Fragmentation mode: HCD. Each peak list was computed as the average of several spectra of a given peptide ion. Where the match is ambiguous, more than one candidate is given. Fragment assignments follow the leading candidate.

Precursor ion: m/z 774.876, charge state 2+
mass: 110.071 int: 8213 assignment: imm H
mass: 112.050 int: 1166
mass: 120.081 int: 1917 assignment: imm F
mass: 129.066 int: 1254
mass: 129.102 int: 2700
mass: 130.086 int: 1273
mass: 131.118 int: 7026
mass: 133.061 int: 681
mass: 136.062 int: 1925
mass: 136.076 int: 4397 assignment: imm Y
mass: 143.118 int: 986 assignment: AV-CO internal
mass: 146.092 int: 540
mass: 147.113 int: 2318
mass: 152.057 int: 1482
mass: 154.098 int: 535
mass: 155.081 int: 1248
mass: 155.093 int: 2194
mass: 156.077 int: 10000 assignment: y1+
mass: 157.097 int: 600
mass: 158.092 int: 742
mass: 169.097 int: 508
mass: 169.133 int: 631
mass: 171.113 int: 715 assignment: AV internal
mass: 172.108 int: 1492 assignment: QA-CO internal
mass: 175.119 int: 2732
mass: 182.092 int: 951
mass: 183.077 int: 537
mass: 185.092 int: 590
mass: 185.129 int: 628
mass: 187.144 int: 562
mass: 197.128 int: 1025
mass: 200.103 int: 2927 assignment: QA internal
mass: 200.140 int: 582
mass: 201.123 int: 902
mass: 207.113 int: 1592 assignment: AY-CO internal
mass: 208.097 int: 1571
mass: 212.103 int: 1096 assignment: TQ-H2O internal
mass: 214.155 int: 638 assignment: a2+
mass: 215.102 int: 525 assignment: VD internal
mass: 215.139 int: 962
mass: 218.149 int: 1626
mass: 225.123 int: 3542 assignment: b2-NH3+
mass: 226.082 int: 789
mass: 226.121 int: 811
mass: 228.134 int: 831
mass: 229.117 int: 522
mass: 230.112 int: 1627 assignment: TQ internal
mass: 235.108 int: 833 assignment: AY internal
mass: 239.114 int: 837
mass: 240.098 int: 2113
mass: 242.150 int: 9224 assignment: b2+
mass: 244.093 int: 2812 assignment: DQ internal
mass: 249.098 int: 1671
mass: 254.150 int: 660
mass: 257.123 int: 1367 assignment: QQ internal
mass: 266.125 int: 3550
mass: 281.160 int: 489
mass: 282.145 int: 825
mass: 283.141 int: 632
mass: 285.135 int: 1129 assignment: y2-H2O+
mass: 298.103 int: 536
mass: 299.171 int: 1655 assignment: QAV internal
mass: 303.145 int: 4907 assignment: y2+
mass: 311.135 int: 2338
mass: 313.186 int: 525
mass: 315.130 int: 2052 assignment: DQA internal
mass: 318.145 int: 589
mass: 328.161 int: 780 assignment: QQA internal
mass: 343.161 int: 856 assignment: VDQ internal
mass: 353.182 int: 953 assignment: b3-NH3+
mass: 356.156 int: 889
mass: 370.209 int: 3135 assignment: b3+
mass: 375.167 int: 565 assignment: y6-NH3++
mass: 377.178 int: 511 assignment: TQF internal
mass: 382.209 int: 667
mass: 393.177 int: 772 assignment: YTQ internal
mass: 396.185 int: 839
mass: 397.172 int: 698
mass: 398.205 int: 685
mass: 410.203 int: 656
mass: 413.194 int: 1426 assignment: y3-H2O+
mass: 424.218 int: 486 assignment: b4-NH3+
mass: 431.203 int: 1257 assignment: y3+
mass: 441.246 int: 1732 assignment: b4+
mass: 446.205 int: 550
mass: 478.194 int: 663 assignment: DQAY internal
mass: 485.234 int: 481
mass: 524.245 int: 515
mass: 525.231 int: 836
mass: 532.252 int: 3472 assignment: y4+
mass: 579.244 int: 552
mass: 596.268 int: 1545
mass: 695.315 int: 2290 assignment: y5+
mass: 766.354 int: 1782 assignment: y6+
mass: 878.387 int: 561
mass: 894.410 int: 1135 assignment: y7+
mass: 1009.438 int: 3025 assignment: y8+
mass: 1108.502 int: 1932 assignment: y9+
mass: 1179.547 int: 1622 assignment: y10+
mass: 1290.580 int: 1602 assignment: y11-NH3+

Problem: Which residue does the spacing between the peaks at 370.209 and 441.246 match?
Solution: They sit 71.037 apart, and that matches alanine (A) (residue mass 71.037).

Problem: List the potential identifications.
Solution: LQQAVDQAYTQFH
Confidence: 0.99

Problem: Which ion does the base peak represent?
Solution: The peak at m/z 156.077 is assigned to y1+, which represents the last residue (H), charge 1+.

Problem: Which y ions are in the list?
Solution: y1, y2, y3, y4, y5, y6, y7, y8, y9 and y10.

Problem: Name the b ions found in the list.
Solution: b2, b3 and b4.

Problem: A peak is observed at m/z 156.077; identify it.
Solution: The signal at m/z 156.077 corresponds to y1+, namely the last residue (H), charge 1+.